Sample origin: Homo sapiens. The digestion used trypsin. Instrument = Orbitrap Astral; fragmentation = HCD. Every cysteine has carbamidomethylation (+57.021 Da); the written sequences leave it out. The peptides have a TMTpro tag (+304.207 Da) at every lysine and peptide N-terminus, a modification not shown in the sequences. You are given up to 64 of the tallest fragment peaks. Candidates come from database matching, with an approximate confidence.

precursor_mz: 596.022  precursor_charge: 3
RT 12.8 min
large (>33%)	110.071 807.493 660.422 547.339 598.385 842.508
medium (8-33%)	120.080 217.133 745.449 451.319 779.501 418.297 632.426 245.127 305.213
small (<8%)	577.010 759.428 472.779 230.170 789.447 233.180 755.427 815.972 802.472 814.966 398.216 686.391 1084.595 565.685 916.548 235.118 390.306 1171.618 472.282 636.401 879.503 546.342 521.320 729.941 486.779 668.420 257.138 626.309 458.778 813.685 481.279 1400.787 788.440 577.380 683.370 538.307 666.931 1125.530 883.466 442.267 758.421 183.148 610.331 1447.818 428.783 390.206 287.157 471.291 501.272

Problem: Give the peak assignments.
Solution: [(451.319, "y1"), (598.385, "y2"), (745.449, "y3"), (842.508, "y4"), (418.297, "b1"), (547.339, "b2"), (660.422, "b3"), (807.493, "b4"), (472.779, "b5^2"), (390.306, "a1"), (632.426, "a3"), (779.501, "a4"), (217.133, "int. PF-CO"), (235.118, "int. HP"), (245.127, "int. PF"), (398.216, "int. IFH"), (110.071, "immonium H"), (120.080, "immonium F"), (305.213, "intact tag")]

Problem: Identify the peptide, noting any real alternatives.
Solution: LEIFHPFFK
Estimated confidence: 99%
Alternatives: none